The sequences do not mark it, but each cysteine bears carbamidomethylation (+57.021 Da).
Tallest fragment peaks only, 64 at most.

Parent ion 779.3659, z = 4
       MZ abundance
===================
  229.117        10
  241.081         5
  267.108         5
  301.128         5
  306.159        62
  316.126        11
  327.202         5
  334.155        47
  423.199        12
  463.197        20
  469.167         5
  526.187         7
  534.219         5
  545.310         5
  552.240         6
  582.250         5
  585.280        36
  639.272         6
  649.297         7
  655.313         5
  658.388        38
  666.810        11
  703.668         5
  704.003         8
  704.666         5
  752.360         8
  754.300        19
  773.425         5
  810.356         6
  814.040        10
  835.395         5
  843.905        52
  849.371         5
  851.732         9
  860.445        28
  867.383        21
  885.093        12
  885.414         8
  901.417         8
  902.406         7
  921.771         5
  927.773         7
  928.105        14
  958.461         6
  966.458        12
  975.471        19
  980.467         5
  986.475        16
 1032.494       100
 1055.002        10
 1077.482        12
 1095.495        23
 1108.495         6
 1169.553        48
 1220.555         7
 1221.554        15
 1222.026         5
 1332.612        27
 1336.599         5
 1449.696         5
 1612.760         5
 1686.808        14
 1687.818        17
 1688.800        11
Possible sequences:
1. FWEVISDEHGIDPSGIYHGDSDLQLER - high, 99%
Modifications: none
Share of listed intensity explained: 70%
Bonds covered: 15 of 26
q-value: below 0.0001
From protein: Tubulin beta chain (MEDL_33542, A0A8S3SMY1)
Protein's organism: Mytilus edulis
Peak labels: int(EV) 229.117, int(EH) 267.108, int(YH) 301.128, a2 306.159, b2 334.155, int(HGID) 423.199, b3 463.197, int(SDEH) 469.167, y4 545.310, y10 2+ 585.280, y5 658.388, y11 2+ 666.810, y19 3+ 703.668, y19 3+ iso1 704.003, y22 3+ 814.040, y15 2+ 843.905, y23 3+ 851.732, y7 860.445, y16 2+ 901.417, y25 3+ 927.773, y25 3+ iso1 928.105, y8 975.471, y18 2+ 986.475, y9 1032.494, y19 2+ 1055.002, y10 1169.553, y22 2+ 1220.555, y11 1332.612, y15 1686.808, y15 iso1 1687.818

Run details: The sample comes from Mytilus edulis. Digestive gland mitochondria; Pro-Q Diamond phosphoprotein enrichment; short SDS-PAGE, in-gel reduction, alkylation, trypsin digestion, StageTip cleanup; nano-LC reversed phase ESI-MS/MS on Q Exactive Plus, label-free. Experimental condition: material: digestive gland mitochondria; extract: phosphoprotein enrichment; treatment: hypoxia-reoxygenation (10 min anoxia, 15 min reoxygenation). The digest was prepared with trypsin.